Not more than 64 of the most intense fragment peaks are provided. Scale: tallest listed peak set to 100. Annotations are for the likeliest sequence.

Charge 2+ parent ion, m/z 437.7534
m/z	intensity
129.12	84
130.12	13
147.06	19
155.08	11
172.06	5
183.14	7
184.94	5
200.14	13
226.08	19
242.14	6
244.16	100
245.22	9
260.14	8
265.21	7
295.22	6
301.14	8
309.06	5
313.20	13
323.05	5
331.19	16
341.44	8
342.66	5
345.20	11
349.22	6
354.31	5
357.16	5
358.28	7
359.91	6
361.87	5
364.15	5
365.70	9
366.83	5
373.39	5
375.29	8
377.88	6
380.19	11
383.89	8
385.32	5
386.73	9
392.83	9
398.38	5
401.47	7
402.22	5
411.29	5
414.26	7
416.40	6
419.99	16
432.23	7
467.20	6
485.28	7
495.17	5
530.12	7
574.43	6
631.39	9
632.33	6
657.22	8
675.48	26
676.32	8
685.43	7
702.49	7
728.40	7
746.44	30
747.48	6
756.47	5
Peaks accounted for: no assignments
Best match: no peptide assigned
Precursor neutral mass: 873.492 Da

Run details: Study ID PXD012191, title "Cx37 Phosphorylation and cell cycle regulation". The sample analysed here came from Mus musculus. Data were collected on Orbitrap Fusion Lumos. Fragment tolerance: 0.5 m/z.